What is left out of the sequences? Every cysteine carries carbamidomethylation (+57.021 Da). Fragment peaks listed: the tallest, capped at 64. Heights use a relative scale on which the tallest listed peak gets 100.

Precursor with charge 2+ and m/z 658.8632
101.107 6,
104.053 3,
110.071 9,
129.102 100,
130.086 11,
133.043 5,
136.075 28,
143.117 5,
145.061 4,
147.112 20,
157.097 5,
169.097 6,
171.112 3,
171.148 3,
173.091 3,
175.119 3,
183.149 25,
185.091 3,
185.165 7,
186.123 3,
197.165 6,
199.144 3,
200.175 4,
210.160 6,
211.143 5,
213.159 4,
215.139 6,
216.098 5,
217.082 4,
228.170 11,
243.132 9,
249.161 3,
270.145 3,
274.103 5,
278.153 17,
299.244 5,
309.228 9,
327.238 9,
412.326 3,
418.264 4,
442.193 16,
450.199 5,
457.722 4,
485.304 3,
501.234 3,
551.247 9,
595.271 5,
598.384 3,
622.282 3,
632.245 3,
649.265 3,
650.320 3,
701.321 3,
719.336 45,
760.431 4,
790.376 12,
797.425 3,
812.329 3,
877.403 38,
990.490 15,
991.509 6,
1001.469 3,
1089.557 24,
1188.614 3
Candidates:
  KVVISAPATGDMK (0.99)
Modifications: none | Elemental formula: C57H101N15O18S | Monoisotopic mass: 1315.7170 Da | Explained intensity: 71% | Bond coverage: 11 of 12 | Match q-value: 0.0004
Peak labels: 101.107 [a1]; 104.053 [imm M]; 129.102 [y1-H2O]; 130.086 [y1-NH3]; 147.112 [y1]; 169.097 [int AP]; 171.148 [int VV-CO]; 173.091 [int AT]; 185.165 [int VI-CO]; 199.144 [int VV]; 200.175 [a2]; 210.160 [b2-H2O]; 211.143 [b2-NH3]; 213.159 [int VI]; 228.170 [b2]; 270.145 [int PAT]; 274.103 [int TGD]; 278.153 [y2]; 299.244 [a3]; 309.228 [b3-H2O]; 327.238 [b3]; 442.193 [int PATGD]; 450.199 [y4]; 551.247 [y5]; 598.384 [b6]; 622.282 [y6]; 701.321 [y7-H2O]; 719.336 [y7]; 790.376 [y8]; 877.403 [y9]; 990.490 [y10]; 1089.557 [y11]; 1188.614 [y12]

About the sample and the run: The proteins had been digested by trypsin. MS used: Q Exactive. Where isotope peaks gave a fragment's charge, it was converted to its singly charged m/z.